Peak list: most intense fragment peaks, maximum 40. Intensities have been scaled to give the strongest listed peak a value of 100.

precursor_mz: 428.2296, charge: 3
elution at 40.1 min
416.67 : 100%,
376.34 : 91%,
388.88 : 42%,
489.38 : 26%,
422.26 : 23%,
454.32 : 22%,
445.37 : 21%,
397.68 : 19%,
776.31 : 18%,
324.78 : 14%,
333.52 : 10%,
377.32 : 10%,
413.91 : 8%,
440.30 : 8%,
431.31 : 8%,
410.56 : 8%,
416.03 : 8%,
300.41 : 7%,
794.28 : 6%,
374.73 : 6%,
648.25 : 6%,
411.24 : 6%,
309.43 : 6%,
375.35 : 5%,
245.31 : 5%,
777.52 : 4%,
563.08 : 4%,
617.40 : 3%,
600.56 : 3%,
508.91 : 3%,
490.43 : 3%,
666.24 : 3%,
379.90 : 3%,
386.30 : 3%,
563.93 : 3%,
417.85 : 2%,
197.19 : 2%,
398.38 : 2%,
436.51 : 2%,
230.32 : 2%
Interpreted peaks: y2²⁺ at 245.31 | b5-H2O²⁺ at 324.78 | b5²⁺ at 333.52 | y1 at 376.34 | y1+i at 377.32 | b6-H2O²⁺ at 388.88 | b6²⁺ at 397.68 | prec-H2O³⁺ at 422.26 | y5²⁺ at 440.30 | b7-H2O²⁺ at 445.37 | b7²⁺ at 454.32 | y2 at 489.38 | y2+i at 490.43 | y6²⁺ at 508.91 | y3 at 617.40 | b5-H2O at 648.25 | b5 at 666.24 | b6-H2O at 776.31 | b6 at 794.28
Best match: EHHFDQIK[TMT6plex] [98%]
Mods: a TMT 6/10/11-plex tag on K8; Formula: C55[13C]4H88N15[15N]O16; Precursor error: +0.1 ppm; Explained intensity: 64%; Cleavages seen: 5 of 7; Protein: Plant auxin-responsive GH3 (PAPYR_1799, A0ABQ8UTE5); Position in protein: 67-74; Organism: Paratrimastix pyriformis; Precursor neutral mass: 1281.667 Da; Residues the ladder does not order: E1-H2, F4-D5

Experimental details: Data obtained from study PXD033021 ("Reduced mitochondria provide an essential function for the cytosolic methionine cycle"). The sample comes from Paratrimastix pyriformis. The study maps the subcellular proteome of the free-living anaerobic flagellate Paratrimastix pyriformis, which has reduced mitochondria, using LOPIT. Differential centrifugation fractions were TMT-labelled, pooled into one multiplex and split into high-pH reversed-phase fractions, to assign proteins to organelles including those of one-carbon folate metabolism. Sample details: material: cells; tmt channels: differential centrifugation subcellular fractions (LOPIT). Protease used: trypsin. Spectra from Orbitrap Fusion, fragmentation method CID. Fragments were measured at unit resolution, so match them within 0.5 m/z.